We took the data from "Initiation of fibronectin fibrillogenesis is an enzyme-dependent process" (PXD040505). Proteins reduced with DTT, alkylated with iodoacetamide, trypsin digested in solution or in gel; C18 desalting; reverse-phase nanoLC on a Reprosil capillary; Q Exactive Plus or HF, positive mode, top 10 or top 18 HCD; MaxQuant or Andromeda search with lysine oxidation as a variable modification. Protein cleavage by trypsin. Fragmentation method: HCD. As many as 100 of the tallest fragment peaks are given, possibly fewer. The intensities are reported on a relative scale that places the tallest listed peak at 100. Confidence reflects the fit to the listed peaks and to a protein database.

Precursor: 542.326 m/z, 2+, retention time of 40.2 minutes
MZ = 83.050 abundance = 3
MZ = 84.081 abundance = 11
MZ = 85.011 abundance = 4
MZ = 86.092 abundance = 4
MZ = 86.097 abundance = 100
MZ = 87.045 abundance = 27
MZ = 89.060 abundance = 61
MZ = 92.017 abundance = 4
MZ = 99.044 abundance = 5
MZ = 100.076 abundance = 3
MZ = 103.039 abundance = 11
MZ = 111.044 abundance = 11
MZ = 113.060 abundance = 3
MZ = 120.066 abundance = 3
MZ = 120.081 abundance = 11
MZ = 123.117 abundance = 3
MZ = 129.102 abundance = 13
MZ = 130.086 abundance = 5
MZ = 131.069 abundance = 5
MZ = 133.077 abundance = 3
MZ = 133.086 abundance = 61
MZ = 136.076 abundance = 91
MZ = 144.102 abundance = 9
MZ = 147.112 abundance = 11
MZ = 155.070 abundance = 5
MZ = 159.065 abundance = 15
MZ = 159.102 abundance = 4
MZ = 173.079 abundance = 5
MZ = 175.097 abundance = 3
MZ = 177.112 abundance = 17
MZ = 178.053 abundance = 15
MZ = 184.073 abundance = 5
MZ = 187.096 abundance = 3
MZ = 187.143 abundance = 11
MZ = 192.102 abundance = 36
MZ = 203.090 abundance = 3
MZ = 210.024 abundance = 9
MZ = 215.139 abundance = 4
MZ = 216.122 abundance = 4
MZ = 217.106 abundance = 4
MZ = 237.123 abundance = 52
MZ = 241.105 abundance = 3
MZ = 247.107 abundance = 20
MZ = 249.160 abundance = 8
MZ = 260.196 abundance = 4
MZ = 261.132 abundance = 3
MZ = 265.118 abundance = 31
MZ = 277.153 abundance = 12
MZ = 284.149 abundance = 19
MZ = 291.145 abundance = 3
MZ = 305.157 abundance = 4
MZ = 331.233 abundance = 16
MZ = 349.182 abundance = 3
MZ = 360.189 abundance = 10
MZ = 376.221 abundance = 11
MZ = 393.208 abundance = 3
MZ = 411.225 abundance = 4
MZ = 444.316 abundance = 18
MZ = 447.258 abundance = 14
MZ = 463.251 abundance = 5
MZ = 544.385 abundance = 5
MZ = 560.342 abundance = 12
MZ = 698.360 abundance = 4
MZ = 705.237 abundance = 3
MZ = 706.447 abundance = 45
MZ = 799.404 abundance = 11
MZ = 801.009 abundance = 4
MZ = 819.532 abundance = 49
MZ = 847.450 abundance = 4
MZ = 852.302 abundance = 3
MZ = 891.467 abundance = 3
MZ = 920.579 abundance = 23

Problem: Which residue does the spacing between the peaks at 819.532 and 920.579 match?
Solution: A difference of 101.047 is observed; it matches threonine (T), residue mass 101.048.

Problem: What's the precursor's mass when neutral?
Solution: (m/z − 1.00728) × 2 = 1082.637 Da.

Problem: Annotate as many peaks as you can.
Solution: {"84.081": "Imm-K-NH3", "86.097": "Imm-L/I", "129.102": "y1-H2O", "130.086": "y1-NH3", "136.076": "Imm-Y", "147.112": "y1", "187.143": "internal-TI-CO", "215.139": "internal-TI", "237.123": "a2", "247.107": "b2-H2O", "249.160": "internal-IY-CO", "260.196": "y2", "265.118": "b2", "277.153": "internal-IY", "331.233": "y3", "360.189": "b3-H2O", "376.221": "internal-IYV", "444.316": "y4", "447.258": "internal-YVIA", "706.447": "y6", "819.532": "y7", "920.579": "y8"}

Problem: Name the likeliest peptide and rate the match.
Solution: YTIYVIALK (near certain, 99%)

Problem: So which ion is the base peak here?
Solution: That peak, m/z 86.097, is Imm-L/I: the immonium ion of leucine or isoleucine.

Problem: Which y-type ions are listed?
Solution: y1, y2, y3, y4, y6, y7 and y8.

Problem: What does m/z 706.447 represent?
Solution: For m/z 706.447, the assignment is y6: the last 6 residues (YVIALK), charge 1+.